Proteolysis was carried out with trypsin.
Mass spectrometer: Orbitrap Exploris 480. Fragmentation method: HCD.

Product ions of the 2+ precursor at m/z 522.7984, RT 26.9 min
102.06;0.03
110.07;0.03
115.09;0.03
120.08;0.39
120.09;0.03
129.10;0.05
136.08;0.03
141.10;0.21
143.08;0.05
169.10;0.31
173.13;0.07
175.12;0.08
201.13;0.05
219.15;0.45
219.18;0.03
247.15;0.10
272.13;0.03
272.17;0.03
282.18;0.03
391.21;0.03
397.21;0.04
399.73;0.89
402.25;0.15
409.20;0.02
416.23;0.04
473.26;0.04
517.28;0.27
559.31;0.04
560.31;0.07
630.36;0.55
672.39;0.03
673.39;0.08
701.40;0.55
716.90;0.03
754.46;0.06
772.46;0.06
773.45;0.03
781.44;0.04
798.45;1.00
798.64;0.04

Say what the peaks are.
[(175.12, "y1"), (402.25, "y3"), (517.28, "y4"), (630.36, "y5"), (701.40, "y6"), (798.45, "y7"), (399.73, "y7^2"), (473.26, "y8^2"), (247.15, "b2"), (391.21, "y7-NH3^2"), (219.15, "a2"), (141.10, "internal PA-CO"), (169.10, "internal PA"), (282.18, "internal PAI"), (397.21, "internal PAID"), (120.08, "immonium F")]

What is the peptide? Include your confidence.
VFPAIDINR
Confidence in the match: almost certain, 99%
Lower-ranked matches: nothing close

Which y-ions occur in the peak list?
y1, y3, y4, y5, y6, y7 and y8.

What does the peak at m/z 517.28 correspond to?
It is y4 at m/z 517.28: the last 4 residues (DINR), charge 1+.